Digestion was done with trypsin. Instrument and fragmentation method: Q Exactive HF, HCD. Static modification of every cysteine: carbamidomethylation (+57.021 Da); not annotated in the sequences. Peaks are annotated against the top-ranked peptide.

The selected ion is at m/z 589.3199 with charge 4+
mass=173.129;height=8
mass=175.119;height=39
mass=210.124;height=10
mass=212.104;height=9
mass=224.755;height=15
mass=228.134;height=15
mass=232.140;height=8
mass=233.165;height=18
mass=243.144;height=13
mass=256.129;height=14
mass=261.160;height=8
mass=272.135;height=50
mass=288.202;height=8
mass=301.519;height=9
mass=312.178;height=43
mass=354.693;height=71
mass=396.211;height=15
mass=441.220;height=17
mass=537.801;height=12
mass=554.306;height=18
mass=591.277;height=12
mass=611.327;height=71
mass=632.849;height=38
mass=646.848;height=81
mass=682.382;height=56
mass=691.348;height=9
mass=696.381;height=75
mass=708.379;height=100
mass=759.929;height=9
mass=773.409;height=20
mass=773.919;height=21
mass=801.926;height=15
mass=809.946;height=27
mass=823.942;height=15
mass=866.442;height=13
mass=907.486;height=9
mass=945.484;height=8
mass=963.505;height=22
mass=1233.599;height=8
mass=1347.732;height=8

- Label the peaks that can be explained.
  175.119,y1
312.178,y2
441.220,y3
554.306,y4
611.327,y5
708.379,y6
354.693,y6²⁺
866.442,y8
963.505,y9
272.135,b2
646.848,b11²⁺
696.381,b12²⁺
823.942,b15²⁺
691.348,y6-NH3
396.211,y7-H2O²⁺
945.484,y9-H2O
256.129,int. PGT

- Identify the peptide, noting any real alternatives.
  RDPQTLARPWAVPGTPGLEHR
Chance of being right: 99%
Other possibilities: -